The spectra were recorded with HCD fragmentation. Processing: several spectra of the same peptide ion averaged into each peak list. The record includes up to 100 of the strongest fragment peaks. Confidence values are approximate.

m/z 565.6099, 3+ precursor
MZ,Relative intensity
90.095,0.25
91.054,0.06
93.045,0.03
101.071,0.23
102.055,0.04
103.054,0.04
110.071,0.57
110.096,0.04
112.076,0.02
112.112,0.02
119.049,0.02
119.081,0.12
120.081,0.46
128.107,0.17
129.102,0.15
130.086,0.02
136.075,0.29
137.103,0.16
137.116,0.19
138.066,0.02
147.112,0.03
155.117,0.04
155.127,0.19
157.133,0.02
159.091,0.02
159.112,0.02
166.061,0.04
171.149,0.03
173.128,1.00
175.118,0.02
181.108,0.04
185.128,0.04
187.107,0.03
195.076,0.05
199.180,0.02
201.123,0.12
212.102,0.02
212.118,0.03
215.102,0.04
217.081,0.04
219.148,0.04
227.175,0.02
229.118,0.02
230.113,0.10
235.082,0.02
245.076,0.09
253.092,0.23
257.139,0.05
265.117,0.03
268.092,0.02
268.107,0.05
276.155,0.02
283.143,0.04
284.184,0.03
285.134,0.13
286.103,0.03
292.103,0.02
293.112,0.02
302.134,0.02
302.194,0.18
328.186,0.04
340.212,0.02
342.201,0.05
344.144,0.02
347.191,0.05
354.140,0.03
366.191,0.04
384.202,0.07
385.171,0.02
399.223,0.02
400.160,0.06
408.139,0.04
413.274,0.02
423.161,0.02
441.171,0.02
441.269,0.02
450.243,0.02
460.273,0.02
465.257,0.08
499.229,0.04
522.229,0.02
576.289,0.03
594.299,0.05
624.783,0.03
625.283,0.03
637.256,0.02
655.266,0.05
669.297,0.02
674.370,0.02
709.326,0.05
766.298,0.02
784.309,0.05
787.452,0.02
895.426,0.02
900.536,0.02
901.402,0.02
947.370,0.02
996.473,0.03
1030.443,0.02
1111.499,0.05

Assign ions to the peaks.
immonium E 102.055
immonium H 110.071
immonium F 120.081
immonium Y 136.075
y1-H2O 137.116
y1 155.127
SV-CO internal 159.112
a2 173.128
SV internal 187.107
b2 201.123
VD internal 215.102
DT internal 217.081
DE internal 245.076
HD internal 253.092
FH-CO internal 257.139
EY-CO internal 265.117
y2-H2O 284.184
FH internal 285.134
EY internal 293.112
SVD internal 302.134
y2 302.194
VDE internal 344.144
HDT internal 354.140
VFH internal 384.202
FHD internal 400.160
DEY internal 408.139
HDTS internal 441.171
y3 465.257
VFHD internal 499.229
y4-H2O 576.289
y4 594.299
y10 2+ 624.783
y10 2+ isotope 625.283
y5 709.326
y7 895.426
y8 996.473
y9 1111.499

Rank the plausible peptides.
TVVFHDTSVDEYFK[Label:13C(6)15N(2)] 99%

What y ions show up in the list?
y1, y2, y3, y4, y5, y7, y8, y9 and y10.

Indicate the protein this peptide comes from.
Large ribosomal subunit protein bL31B (ykgM, P0A7N1), residues 11 to 24.

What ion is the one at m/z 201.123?
m/z: 201.123 | Ion: b2 | Description: the first 2 residues (TV), charge 1+